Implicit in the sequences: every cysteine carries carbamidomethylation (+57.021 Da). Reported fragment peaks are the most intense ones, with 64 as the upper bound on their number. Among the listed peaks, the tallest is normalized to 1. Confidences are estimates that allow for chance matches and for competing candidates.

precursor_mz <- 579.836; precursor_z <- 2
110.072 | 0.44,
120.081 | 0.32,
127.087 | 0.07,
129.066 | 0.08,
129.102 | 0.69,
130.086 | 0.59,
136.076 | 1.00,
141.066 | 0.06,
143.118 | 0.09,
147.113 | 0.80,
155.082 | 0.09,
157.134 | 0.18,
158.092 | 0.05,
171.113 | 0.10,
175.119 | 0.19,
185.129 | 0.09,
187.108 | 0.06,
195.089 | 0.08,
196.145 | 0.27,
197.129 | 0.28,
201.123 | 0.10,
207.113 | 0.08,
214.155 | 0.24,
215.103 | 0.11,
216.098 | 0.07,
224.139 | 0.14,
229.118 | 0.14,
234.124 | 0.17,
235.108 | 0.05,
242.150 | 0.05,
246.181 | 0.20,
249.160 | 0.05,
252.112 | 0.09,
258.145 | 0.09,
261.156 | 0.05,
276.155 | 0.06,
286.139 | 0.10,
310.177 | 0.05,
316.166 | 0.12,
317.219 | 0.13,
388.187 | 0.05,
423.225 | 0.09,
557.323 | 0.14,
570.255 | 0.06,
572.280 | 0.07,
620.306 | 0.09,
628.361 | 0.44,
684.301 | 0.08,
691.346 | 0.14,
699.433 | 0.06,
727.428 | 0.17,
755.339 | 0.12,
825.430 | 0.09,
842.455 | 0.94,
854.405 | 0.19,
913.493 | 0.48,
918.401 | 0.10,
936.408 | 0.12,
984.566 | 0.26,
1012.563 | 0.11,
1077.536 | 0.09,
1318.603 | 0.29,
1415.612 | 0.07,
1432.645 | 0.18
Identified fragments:
- 147.113: y1 +K
- 246.181: y2 +V
- 317.219: y3 +A
- 557.323: b5
- 628.361: b6 +A
- 727.428: b7 +V
- 842.455: b8 +D
- 913.493: b9 +A
- 1012.563: b10 +V
- 129.102: y1-H2O
- 130.086: y1-NH3
- 825.430: b8-NH3
- 699.433: a7
- 984.566: a10
- 286.139: AVD internal
Peptide call: RGVMLAVDAVK
Confidence in the match: possible
Next best: RGVMIAVDAVK [possible]

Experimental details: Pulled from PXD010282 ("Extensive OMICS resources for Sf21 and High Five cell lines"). The study covers Spodoptera frugiperda and Trichoplusia ni. Recorded for this sample: strain: Sf21; material: cells; extract: tryptic peptides, high pH reversed-phase prefractionated; method: MaxQuant Andromeda peak list, HCD FTMS. The digest was prepared with trypsin. Peaks come from MaxQuant's processed lists, in which most multiply charged fragments are given as 1+.